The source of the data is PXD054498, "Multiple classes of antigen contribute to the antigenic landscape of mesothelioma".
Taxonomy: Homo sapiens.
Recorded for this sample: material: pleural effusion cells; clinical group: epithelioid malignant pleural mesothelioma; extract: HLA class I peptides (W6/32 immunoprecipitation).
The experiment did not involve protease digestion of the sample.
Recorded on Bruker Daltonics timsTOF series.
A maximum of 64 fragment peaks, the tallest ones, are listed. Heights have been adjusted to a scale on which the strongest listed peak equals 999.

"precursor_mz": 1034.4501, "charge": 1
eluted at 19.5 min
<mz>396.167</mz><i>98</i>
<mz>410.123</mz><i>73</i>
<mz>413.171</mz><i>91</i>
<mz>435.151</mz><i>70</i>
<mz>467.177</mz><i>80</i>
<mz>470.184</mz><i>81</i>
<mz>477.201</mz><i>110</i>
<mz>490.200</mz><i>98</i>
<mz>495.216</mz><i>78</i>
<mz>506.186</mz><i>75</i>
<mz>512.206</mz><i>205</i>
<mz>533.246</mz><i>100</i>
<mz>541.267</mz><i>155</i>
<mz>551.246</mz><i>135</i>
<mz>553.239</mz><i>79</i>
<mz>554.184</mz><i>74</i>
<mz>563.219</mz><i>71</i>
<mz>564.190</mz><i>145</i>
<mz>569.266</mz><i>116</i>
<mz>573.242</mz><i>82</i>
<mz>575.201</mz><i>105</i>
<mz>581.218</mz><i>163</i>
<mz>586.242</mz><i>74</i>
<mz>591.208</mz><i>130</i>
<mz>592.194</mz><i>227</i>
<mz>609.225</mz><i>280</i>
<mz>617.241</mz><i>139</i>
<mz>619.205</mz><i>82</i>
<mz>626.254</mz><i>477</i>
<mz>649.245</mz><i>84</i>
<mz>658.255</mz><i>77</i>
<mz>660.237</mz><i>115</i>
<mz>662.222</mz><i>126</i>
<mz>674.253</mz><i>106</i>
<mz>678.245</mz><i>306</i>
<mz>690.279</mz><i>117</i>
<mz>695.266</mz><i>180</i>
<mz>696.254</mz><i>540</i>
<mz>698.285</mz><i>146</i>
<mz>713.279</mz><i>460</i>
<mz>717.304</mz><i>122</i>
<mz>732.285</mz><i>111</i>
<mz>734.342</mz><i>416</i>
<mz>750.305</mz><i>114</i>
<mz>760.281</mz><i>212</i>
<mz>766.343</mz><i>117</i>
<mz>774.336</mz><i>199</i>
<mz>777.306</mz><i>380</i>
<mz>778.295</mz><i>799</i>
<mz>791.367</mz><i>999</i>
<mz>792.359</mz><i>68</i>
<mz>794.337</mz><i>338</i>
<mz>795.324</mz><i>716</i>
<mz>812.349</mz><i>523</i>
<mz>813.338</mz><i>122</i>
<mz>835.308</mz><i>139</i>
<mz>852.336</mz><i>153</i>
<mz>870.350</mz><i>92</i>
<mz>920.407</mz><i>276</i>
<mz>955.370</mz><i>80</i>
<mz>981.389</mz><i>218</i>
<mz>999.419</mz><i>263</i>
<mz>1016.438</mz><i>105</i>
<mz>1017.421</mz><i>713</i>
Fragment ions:
| m/z | ion |
|---|---|
| 734.342 | y7 |
| 791.367 | y8 +G |
| 920.407 | y9 +E |
| 512.206 | b5 |
| 626.254 | b6 +N |
| 713.279 | b7 +S |
| 812.349 | b8 +V |
| 774.336 | y8-NH3 |
| 609.225 | b6-NH3 |
| 695.266 | b7-H2O |
| 696.254 | b7-NH3 |
| 794.337 | b8-H2O |
| 795.324 | b8-NH3 |
| 852.336 | b9-NH3 |
| 1016.438 | precursor-H2O |
| 1017.421 | precursor-NH3 |
| 413.171 | PNNS internal |
| 569.266 | PNNSVG internal |
| 792.359 | y8+i |
Best match: NEGPNNSVGF
Match probability: 0.99
Alternatives: n/a
PTMs: none; Elemental formula: C43H63N13O17; Calculated mass: 1033.4465 Da; Precursor mass error: -3.5 ppm; Matched intensity: 52%; Bond coverage: 7 of 9; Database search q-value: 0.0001; Taxon: Homo sapiens; Stretches of unproven order: P4-N5, G9-F10